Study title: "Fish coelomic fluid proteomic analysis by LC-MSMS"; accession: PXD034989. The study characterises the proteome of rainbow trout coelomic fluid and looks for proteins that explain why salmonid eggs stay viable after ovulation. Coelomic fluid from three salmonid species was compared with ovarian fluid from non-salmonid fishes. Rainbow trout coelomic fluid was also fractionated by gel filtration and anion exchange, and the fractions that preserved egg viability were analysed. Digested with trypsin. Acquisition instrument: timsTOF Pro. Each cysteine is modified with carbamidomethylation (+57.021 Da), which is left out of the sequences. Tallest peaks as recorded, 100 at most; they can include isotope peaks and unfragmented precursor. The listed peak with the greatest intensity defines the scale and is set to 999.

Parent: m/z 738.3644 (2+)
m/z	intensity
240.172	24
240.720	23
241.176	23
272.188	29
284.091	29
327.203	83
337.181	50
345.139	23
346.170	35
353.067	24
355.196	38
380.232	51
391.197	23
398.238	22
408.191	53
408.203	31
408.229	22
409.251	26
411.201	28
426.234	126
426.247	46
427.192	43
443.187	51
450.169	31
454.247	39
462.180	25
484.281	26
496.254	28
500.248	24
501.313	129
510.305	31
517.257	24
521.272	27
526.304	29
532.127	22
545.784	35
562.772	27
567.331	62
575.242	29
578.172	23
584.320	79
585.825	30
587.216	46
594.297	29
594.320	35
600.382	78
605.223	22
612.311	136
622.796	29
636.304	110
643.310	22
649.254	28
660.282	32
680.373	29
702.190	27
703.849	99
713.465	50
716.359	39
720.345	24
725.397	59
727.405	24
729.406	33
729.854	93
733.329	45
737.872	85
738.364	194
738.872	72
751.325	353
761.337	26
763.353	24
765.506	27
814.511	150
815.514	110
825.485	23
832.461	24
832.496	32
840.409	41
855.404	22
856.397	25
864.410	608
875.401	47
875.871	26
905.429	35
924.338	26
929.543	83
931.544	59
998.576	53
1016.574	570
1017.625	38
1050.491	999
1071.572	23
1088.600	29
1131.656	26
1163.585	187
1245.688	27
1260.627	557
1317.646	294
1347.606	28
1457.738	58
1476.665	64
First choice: ASGPIWLDDLTCK - very high
Molecular formula: C65H102N16O21S; Error: +1.1 ppm; Backbone bonds with an ion: 9 of 12; Protein: Galectin 3 binding protein, tandem duplicate 2 (LOC116059695, A0A8C9YY60); Location: 122-134; Order not fixed by the main ion series: A1-S2, T11-K13
Ions assigned: y8 = 1050.49, y7 = 864.41, y10 = 1260.63, y6 = 751.33, y11 = 1317.65, p(2+) = 738.36, y9 = 1163.59, b6 = 612.31, b5 = 426.23, y5 = 636.30, p-NH3(2+) = 729.85, a6 = 584.32, p(2+) isotope = 738.87, b7 = 725.40, y3 = 408.19, internal-SGPI = 355.20, internal-PIWL = 510.31, b6-H2O = 594.30, y4 = 521.27, a5 = 398.24, b5-H2O = 408.23
Likely interfering peptide: ASADISDTIVNIVR (2+), giving b4 = 345.14, y4 = 501.31, y5 = 600.38, b7 = 660.28, y6 = 713.47, y7 = 814.51, y8 = 929.54, y9 = 1016.57